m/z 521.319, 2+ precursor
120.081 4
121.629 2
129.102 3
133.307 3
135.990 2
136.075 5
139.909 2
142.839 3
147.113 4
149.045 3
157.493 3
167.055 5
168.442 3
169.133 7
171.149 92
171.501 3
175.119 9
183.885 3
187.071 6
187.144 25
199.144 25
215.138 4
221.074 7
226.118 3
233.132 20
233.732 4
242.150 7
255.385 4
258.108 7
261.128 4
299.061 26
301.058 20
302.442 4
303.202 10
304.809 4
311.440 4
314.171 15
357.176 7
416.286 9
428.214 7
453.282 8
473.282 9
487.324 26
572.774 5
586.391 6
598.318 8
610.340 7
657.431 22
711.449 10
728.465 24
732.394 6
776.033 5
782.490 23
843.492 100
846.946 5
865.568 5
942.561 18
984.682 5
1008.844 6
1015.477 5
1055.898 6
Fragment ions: y1 = 147.113 | y3 = 303.202 | y4 = 416.286 | y5 = 487.324 | y6 = 586.391 | y7 = 657.431 | y8 = 728.465 | y9 = 843.492 | y10 = 942.561 | b2 = 199.144 | b3 = 314.171 | y1-H2O = 129.102 | a2 = 171.149 | int. DA = 187.071 | int. AAV = 242.150 | int. DAA = 258.108 | int. VDAA = 357.176
Ranked matches:
1. VVDAAVALGVK	very strong
Mods: none
Elemental formula: C47H84N12O14
Share of listed intensity explained: 56%
Measured neutral mass: 1040.623 Da
Order not fixed by the main ion series: G9-V10

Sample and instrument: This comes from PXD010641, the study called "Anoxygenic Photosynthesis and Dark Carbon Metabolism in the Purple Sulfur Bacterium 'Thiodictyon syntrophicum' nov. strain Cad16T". Sample from Candidatus Thiodictyon syntrophicum str. Cad16. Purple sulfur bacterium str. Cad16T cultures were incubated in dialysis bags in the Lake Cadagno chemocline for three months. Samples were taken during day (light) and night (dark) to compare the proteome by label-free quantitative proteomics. Conditions of this sample: strain: Cad16T; genome: GCA_002813775.1; material: cells from in situ dialysis bag culture; medium: autotrophic Pfennig's medium II; setting: Lake Cadagno chemocline, in situ. Protease: trypsin. Instrument: Q Exactive (fragmentation by HCD).